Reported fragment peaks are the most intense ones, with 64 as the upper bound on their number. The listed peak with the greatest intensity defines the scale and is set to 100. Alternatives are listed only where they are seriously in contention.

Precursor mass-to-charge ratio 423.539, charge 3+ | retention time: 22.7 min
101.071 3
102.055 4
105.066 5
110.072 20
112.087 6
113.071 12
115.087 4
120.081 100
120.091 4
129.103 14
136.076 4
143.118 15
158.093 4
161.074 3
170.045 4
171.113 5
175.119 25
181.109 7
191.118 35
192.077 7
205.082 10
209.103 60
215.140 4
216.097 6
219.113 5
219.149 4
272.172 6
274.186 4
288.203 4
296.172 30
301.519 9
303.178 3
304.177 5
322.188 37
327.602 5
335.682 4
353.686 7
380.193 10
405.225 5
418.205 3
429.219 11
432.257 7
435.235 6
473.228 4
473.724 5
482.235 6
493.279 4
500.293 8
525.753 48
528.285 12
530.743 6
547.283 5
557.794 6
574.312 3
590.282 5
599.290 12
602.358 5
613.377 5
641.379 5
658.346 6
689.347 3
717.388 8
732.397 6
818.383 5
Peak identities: 175.119 = y1 +R, 272.172 = y2 +P, 435.235 = y3 +Y, 296.172 = y4 2+ +R, 353.686 = y5 2+ +D, 418.205 = y6 2+ +E, 482.235 = y7 2+ +Q, 525.753 = y8 2+ +S, 599.290 = y9 2+ +F, 219.113 = b2 +AF, 158.093 = y1-NH3, 574.312 = y4-NH3, 818.383 = y6-NH3, 473.228 = y7-H2O 2+, 473.724 = y7-NH3 2+, 590.282 = y9-H2O 2+, 191.118 = a2, 216.097 = internal-SQ, 101.071 = immonium Q, 102.055 = immonium E, 112.087 = immonium R-NH3, 120.081 = immonium F, 136.076 = immonium Y
Match: AFSQEDRYPR [almost certain]
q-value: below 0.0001; Residues whose order the peaks leave open: none

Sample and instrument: The sample originates from Streptomyces peucetius subsp. caesius. Proteins were proteolysed with trypsin. Fragmentation by HCD; spectra measured on Q Exactive HF.